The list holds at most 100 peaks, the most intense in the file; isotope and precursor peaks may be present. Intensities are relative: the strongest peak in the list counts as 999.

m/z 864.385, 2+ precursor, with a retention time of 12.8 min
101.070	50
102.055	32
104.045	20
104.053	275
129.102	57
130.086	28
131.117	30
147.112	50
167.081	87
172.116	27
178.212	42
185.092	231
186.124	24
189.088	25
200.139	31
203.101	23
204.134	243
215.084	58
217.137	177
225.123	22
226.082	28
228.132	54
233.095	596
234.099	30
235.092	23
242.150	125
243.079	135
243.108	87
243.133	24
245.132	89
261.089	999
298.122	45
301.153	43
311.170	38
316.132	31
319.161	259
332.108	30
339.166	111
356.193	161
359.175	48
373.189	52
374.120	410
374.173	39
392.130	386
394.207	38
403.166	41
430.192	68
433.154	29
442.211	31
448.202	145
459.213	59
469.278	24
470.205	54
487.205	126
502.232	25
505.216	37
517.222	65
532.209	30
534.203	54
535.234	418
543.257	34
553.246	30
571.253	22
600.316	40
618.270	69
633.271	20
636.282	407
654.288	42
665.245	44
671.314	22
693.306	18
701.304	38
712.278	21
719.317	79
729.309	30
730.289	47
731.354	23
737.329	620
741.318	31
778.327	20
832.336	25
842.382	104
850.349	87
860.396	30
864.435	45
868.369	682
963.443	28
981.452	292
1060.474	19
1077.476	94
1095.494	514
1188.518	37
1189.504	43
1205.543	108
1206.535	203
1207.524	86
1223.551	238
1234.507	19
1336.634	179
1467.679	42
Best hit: EMMLQNLMTTSEDGK (99%)
Formula: C69H118N18O27S3
Explained intensity: 85%
Bonds covered: 13 of 14
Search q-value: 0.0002
Precursor neutral mass: 1726.755 Da
Residues the ladder does not order: E1-M2
Assigned peaks: immonium Q at 101.070; a1+ at 102.055; immonium M at 104.053; y1-H2O+ at 129.102; y1-NH3+ at 130.086; y1+ at 147.112; int(TT-H2O) at 185.092; y2-H2O+ at 186.124; int(TS) at 189.088; int(NL-CO) at 200.139; int(TT) at 203.101; y2+ at 204.134; int(ML-CO) at 217.137; int(NL) at 228.132; a2+ at 233.095; a2+ isotope at 234.099; int(LQ) at 242.150; b2-H2O+ at 243.079; int(QN) at 243.108; int(ML) at 245.132; b2+ at 261.089; y3-H2O+ at 301.153; y3+ at 319.161; int(SED) at 332.108; int(LQN) at 356.193; int(NLM) at 359.175; int(MLQ) at 373.189; b3-H2O+ at 374.120; b3+ at 392.130; y4-H2O+ at 430.192; int(TSED) at 433.154; y4+ at 448.202; int(LQNL) at 469.278; b4-H2O+ at 487.205; b4+ at 505.216; y5-H2O+ at 517.222; y5+ at 535.234; y6-H2O+ at 618.270; b5+ at 633.271; y6+ at 636.282; y7-H2O+ at 719.317; b6-H2O+ at 729.309; b6-NH3+ at 730.289; y7+ at 737.329; b7-H2O+ at 842.382; b7+ at 860.396; y8+ at 868.369; y9-H2O+ at 963.443; y9+ at 981.452; y10-H2O+ at 1077.476; y10+ at 1095.494; y11-H2O+ at 1205.543; y11-NH3+ at 1206.535; y11+ at 1223.551; y12+ at 1336.634; y13+ at 1467.679

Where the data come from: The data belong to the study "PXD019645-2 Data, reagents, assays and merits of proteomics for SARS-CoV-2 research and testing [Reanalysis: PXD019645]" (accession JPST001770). The protease here was trypsin. Instrument used: Orbitrap Fusion Lumos.